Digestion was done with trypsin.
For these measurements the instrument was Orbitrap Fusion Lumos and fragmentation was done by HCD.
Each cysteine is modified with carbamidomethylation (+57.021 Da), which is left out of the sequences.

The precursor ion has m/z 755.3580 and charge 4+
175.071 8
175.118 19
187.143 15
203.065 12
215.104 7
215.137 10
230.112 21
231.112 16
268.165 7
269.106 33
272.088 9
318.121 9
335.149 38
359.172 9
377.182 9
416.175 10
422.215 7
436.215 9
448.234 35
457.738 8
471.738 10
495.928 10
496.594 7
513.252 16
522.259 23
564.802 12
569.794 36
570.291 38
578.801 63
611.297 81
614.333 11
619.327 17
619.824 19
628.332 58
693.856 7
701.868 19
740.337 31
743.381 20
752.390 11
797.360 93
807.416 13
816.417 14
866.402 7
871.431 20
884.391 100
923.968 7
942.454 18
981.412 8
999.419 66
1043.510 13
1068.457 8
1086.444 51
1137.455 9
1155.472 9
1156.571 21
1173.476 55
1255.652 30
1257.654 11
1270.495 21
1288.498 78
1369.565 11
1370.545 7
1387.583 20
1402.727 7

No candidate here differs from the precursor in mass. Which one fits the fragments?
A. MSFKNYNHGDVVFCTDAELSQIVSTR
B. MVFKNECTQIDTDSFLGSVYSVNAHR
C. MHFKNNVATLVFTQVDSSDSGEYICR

Answer: C
The counts of b and y ions that match are 1 for A, 2 for B and 27 for C.

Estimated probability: 99%
Fragment annotation: SS internal (175.071), y1 (175.118), TL-CO internal (187.143), DS internal (203.065), VD internal (215.104), TL internal (215.137), TQ internal (230.112), b2 (269.106), y2-NH3 (318.121), y2 (335.149), FTQ-H2O internal (359.172), FTQ internal (377.182), b3 (416.175), b7 2+ (436.215), y3 (448.234), b8 2+ (471.738), b9-H2O 2+ (513.252), b9 2+ (522.259), b10-H2O 2+ (569.794), b10-NH3 2+ (570.291), b10 2+ (578.801), y4 (611.297), b11-H2O 2+ (619.327), b11-NH3 2+ (619.824), b11 2+ (628.332), b12 2+ (701.868), y5 (740.337), b13-H2O 2+ (743.381), b13 2+ (752.390), y6 (797.360), b14-H2O 2+ (807.416), b14 2+ (816.417), b7 (871.431), y7 (884.391), b8 (942.454), y8-H2O (981.412), y8 (999.419), b9 (1043.510), y9-H2O (1068.457), y9 (1086.444), y10-H2O (1155.472), y10 (1173.476), b11 (1255.652), y11-H2O (1270.495), y11 (1288.498), y12-H2O (1369.565), y12-NH3 (1370.545), y12 (1387.583), b12 (1402.727)